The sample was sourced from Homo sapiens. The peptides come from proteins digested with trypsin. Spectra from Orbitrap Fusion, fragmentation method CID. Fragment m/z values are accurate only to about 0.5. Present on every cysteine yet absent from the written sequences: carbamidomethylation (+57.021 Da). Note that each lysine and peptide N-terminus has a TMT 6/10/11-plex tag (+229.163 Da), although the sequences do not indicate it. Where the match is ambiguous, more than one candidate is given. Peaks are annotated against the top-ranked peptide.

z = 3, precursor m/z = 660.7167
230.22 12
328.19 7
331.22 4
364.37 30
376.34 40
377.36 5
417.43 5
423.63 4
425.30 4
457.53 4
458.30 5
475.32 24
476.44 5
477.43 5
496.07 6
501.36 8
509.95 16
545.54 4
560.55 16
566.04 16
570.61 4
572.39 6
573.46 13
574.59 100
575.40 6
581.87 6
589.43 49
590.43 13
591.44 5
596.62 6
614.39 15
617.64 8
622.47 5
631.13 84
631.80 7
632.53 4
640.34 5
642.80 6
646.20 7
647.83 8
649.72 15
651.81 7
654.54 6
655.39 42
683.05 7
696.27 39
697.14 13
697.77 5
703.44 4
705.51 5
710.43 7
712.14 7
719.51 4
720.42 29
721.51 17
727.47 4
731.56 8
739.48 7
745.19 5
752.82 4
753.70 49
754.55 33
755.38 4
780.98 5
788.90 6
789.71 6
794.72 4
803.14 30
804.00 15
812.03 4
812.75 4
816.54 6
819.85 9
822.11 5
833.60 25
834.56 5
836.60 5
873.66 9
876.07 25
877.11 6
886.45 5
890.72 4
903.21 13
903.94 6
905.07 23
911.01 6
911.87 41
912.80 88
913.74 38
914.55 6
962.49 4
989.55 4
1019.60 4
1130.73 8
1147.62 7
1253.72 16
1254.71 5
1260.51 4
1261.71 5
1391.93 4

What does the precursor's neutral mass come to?
The expression (m/z − 1.00728) × 3 evaluates to 1979.128 Da.

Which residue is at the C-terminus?
That is lysine (K).

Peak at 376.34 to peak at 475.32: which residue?
A residue mass of 99.07, that of valine (V), matches the observed gap of 98.98.

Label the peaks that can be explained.
364.37 b4(2+), 376.34 y1, 377.36 y1 isotope, 475.32 y2, 476.44 y2 isotope, 509.95 b6(2+), 572.39 y3-NH3, 574.59 b7(2+), 589.43 y3, 590.43 y3 isotope, 631.13 b8(2+), 696.27 b9(2+), 703.44 y4-NH3, 720.42 y4, 721.51 y4 isotope, 727.47 b4, 753.70 b10(2+), 803.14 b11(2+), 816.54 y5-NH3, 819.85 y11(2+), 833.60 y5, 834.56 y5 isotope, 1147.62 b7, 1253.72 y8, 1254.71 y8 isotope, 1391.93 b9

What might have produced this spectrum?
LLRDYQELMNVK, 99%

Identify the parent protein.
Keratin, type II cytoskeletal 79 (KRT79, Q5XKE5), residues 425 to 436 (not unique: other genes encoding it, 3).

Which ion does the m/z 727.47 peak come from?
m/z 727.47 is due to b4, that is, the first 4 residues (LLRD), charge 1+.

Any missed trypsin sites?
Missed after R3; count 1.

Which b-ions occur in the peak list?
b4, b6, b7, b8, b9, b10 and b11.